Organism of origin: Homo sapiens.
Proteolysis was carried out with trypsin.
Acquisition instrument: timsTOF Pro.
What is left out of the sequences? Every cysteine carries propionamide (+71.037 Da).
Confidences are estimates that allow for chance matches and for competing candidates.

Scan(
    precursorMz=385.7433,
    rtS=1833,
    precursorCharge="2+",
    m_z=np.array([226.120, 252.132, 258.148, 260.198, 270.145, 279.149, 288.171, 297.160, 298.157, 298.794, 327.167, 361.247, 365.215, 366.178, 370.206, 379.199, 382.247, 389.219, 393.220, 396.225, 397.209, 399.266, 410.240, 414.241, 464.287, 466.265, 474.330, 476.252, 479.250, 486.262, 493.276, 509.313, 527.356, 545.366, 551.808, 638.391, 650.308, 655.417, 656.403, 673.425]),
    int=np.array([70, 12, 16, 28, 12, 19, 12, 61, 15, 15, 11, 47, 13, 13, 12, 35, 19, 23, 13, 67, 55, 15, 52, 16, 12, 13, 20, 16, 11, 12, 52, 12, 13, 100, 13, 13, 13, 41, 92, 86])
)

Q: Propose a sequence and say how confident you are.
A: PQALTLK, 98%

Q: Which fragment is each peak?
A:
260.198,y2+
361.247,y3+
474.330,y4+
545.366,y5+
673.425,y6+
226.120,b2+
297.160,b3+
410.240,b4+
527.356,y5-H2O+
655.417,y6-H2O+
656.403,y6-NH3+
279.149,b3-H2O+
393.220,b4-NH3+
493.276,b5-H2O+
382.247,a4+

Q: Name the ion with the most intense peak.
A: m/z 545.366: y5+, the last 5 residues (ALTLK), charge 1+.

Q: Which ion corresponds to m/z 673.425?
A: The identity of the m/z 673.425 peak is y6+: the last 6 residues (QALTLK), charge 1+.

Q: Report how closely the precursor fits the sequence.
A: Taking 385.7422 as the calculated m/z, the error equals +2.9 ppm.